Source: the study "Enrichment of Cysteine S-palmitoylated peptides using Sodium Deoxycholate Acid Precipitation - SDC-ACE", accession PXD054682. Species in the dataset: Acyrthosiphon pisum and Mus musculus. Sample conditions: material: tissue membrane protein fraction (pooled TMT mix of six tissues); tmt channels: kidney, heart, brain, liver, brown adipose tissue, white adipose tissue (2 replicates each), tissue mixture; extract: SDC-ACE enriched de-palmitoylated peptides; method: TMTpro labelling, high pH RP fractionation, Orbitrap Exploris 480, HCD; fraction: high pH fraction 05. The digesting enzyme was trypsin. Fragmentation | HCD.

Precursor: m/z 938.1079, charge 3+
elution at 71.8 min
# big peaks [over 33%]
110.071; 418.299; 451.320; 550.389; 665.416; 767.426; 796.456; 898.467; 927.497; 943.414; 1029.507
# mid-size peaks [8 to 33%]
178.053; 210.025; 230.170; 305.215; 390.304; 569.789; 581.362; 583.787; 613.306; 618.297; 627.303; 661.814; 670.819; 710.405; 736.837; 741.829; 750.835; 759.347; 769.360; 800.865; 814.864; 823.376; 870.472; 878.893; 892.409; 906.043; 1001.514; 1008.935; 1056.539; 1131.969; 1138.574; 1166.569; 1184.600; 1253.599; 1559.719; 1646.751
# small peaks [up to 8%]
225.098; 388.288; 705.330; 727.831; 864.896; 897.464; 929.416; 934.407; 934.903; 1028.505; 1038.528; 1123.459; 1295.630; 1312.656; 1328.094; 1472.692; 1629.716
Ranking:
* (+304.21)-IYEGMMHSSC(+57.02)QQEMMDVK(+304.21) - firm
Modifications: a TMTpro tag on the N-terminus, carbamidomethylation on C10 and a TMTpro tag on K18; Chemical formula: C105[13C]14H192N26[15N]4O37S5; Precursor mass error: -0.0 ppm; Share of listed intensity explained: 85%; Taxon: Mus musculus
Matched peaks:
* 110.071 = immonium H
* 225.098 = int. HS
* 305.215 = tag ion
* 390.304 = a1
* 418.299 = b1
* 451.320 = y1
* 550.389 = y2
* 581.362 = b2
* 583.787 = b7^2
* 618.297 = b8-18^2
* 627.303 = b8^2
* 661.814 = b9-18^2
* 665.416 = y3
* 670.819 = b9^2
* 710.405 = b3
* 741.829 = b10-18^2
* 750.835 = b10^2
* 767.426 = b4
* 796.456 = y4
* 814.864 = b11^2
* 870.472 = a5
* 878.893 = b12^2
* 892.409 = y12^2
* 898.467 = b5
* 927.497 = y5
* 934.407 = b13-18^2
* 934.903 = b13-17^2
* 943.414 = b13^2
* 1001.514 = a6
* 1008.935 = b14^2
* 1029.507 = b6
* 1038.528 = y6-18
* 1056.539 = y6
* 1123.459 = b16-17^2
* 1131.969 = b16^2
* 1138.574 = a7
* 1166.569 = b7
* 1184.600 = y7
* 1253.599 = b8
* 1295.630 = y8-17
* 1312.656 = y8
* 1472.692 = y9
* 1559.719 = y10
* 1629.716 = y11-17
* 1646.751 = y11